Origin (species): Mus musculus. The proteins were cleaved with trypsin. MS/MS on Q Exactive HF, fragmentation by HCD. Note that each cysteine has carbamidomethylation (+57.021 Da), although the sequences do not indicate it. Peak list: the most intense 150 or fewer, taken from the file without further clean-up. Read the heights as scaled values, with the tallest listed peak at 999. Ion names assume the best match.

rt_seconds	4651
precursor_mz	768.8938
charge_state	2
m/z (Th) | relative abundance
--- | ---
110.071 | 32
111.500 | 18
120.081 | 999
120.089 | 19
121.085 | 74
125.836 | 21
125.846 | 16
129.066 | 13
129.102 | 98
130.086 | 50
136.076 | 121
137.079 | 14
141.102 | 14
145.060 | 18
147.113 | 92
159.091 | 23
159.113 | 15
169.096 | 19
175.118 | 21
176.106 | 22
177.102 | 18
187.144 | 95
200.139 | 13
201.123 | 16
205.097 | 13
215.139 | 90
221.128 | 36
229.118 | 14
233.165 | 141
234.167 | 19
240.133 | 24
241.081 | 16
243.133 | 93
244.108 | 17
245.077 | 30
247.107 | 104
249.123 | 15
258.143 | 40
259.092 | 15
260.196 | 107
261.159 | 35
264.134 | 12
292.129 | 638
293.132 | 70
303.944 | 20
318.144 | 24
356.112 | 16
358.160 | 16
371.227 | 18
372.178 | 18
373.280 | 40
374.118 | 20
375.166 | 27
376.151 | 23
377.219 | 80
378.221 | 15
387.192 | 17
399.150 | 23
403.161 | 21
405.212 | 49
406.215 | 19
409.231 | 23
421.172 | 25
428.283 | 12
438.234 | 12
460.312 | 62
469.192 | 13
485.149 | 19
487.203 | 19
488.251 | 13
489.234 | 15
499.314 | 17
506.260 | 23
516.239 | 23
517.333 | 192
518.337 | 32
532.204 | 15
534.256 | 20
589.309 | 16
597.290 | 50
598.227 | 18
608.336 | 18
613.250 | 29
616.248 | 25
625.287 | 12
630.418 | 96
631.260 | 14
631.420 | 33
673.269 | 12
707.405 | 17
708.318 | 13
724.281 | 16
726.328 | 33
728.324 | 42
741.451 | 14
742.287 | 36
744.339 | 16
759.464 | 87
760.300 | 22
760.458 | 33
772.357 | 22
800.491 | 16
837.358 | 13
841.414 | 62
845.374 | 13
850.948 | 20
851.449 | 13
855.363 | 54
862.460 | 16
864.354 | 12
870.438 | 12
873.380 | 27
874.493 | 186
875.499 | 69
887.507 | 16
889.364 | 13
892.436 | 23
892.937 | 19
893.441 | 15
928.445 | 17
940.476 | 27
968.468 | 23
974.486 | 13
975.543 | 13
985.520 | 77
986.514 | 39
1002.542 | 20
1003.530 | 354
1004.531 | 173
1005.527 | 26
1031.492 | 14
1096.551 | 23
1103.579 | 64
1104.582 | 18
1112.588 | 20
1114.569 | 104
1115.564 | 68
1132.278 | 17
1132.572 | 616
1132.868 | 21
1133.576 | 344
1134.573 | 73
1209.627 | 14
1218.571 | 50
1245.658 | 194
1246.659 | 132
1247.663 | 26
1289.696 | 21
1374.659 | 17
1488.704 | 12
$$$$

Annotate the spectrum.
147.113 [y1 +K] | 260.196 [y2 +L] | 373.280 [y3 +I] | 460.312 [y4 +S] | 517.333 [y5 +G] | 630.418 [y6 +L] | 759.464 [y7 +E] | 874.493 [y8 +D] | 1003.530 [y9 +E] | 1132.572 [y10 +E] | 1245.658 [y11 +I] | 145.060 [b2 +SG] | 292.129 [b3 +F] | 405.212 [b4 +I] | 534.256 [b5 +E] | 129.102 [y1-H2O] | 130.086 [y1-NH3] | 741.451 [y7-H2O] | 371.227 [y7-H2O++] | 985.520 [y9-H2O] | 1114.569 [y10-H2O] | 516.239 [b5-H2O] | 889.364 [b8-H2O] | 264.134 [a3] | 377.219 [a4] | 506.260 [a5] | 177.102 [int. GF-CO] | 201.123 [int. SI] | 205.097 [int. GF] | 215.139 [int. IE-CO] | 233.165 [int. FI-CO] | 240.133 [int. LGS-H2O] | 241.081 [int. EE-H2O] | 243.133 [int. IE] | 245.077 [int. ED] | 258.143 [int. LGS] | 259.092 [int. EE] | 261.159 [int. FI] | 358.160 [int. DEL] | 372.178 [int. IEE] | 374.118 [int. EED] | 487.203 [int. IEED] | 120.081 [immonium F] | 121.085 [immonium F 13C] | 234.167 [int. FI-CO 13C] | 293.132 [b3 13C] | 378.221 [a4 13C] | 406.215 [b4 13C] | 518.337 [y5 13C] | 631.420 [y6 13C] | 875.499 [y8 13C] | 1004.531 [y9 13C] | 1005.527 [y9 13C2] | 1115.564 [y10-H2O 13C] | 1133.576 [y10 13C] | 1134.573 [y10 13C2] | 1246.659 [y11 13C] | 1247.663 [y11 13C2]

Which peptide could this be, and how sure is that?
SGFIEEDELGSILK, very high, 99%
Probable second peptide in the scan: WGEAGAEYVVESTGVFTTM[+15.9949]EK (3+), giving 244.108 [b2] | 625.287 [y5] | 772.357 [y6] | 864.354 [b8] | 928.445 [y8]